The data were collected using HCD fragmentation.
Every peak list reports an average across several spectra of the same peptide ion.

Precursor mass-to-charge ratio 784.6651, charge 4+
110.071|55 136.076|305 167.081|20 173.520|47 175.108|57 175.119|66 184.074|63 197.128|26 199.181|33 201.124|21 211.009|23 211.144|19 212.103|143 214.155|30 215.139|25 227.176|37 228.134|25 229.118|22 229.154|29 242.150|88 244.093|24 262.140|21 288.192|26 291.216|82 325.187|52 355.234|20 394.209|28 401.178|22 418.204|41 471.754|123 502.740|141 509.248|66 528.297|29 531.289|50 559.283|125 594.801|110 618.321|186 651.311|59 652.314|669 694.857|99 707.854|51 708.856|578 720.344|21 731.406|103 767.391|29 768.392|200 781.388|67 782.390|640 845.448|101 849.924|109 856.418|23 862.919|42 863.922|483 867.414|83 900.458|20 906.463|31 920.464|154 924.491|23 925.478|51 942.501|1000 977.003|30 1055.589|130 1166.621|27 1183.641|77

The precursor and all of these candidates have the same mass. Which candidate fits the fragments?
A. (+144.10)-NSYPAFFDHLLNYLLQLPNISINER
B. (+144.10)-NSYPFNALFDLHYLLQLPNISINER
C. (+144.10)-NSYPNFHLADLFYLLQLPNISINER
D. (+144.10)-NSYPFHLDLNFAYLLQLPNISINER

(+144.10)-NSYPNFHLADLFYLLQLPNISINER (C). Counting the matched b and y ions gives 16 for A, 17 for B, 23 for C and 16 for D.

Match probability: 0.99
Peak identities: imm H (110.071), imm Y (136.076), y1 (175.119), int LL-CO (199.181), int IS (201.124), int LP (211.144), int PN (212.103), int LQ-CO (214.155), int LL (227.176), int NI (228.134), int DL (229.118), int LQ (242.150), int NE (244.093), int LPN (325.187), int LLQ (355.234), y3-NH3 (401.178), y3 (418.204), y8²⁺ (471.754), b7²⁺ (502.740), b3 (509.248), y9²⁺ (528.297), y4 (531.289), b8²⁺ (559.283), b9²⁺ (594.801), y5 (618.321), b10²⁺ (652.314), b11²⁺ (708.856), b5 (720.344), y6 (731.406), b12²⁺ (782.390), y7 (845.448), b13²⁺ (863.922), b6 (867.414), b14²⁺ (920.464), y8-H2O (924.491), y8-NH3 (925.478), y8 (942.501), b15²⁺ (977.003), y9 (1055.589), y10-NH3 (1166.621), y10 (1183.641)